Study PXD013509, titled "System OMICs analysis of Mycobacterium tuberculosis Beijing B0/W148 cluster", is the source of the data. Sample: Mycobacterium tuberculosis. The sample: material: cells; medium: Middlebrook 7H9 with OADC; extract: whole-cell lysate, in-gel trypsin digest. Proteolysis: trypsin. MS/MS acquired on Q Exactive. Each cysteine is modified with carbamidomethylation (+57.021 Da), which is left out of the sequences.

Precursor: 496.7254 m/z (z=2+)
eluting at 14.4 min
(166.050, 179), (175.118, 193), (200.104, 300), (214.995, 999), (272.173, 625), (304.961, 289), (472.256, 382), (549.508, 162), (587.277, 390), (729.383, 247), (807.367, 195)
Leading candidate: AGGGYDAEPR, 99%
Chemical formula: C41H61N13O16; Calculated mass: 991.4359 Da; Protein match: Beta-lactamase (blaC, P9WKD3); Residues: 282-291; Organism: Mycobacterium tuberculosis; Precursor neutral mass: 991.436 Da; Order not fixed by the main ion series: A1-G3, G4-Y5, A7-E8
Peak annotations:
y1 175.118
y2 272.173
y4 472.256
y5 587.277
y7 807.367